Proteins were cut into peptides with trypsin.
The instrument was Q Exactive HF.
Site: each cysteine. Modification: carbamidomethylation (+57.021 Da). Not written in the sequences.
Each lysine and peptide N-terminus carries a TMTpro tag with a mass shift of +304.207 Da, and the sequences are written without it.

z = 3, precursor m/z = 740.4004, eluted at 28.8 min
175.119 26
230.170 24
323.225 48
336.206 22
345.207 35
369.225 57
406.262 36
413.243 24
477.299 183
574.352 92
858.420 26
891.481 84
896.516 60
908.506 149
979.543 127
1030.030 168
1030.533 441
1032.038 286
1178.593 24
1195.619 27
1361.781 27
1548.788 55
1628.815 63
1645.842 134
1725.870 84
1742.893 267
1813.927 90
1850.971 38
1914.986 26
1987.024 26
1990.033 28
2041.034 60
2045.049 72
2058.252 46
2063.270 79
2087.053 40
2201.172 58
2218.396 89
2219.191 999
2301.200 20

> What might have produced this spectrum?
- TAPPPGAQSEAPAGSARPPR (secure, 99%)

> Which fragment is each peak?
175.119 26 y1
230.170 24 unknown
323.225 48 unknown
336.206 22 unknown
345.207 35 unknown
369.225 57 y3
406.262 36 b1
413.243 24 unknown
477.299 183 b2
574.352 92 b3
858.420 26 unknown
891.481 84 y9-17
896.516 60 b7
908.506 149 y9
979.543 127 y10
1030.030 168 unknown
1030.533 441 unknown
1032.038 286 unknown
1178.593 24 y12-17
1195.619 27 y12
1361.781 27 unknown
1548.788 55 y16
1628.815 63 y17-17
1645.842 134 y17
1725.870 84 y18-17
1742.893 267 y18
1813.927 90 y19
1850.971 38 b17
1914.986 26 unknown
1987.024 26 unknown
1990.033 28 unknown
2041.034 60 unknown
2045.049 72 unknown
2058.252 46 unknown
2063.270 79 unknown
2087.053 40 unknown
2201.172 58 unknown
2218.396 89 unknown
2219.191 999 parent
2301.200 20 unknown

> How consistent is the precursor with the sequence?
By calculation the m/z is 740.3999, which means an error of +0.7 ppm.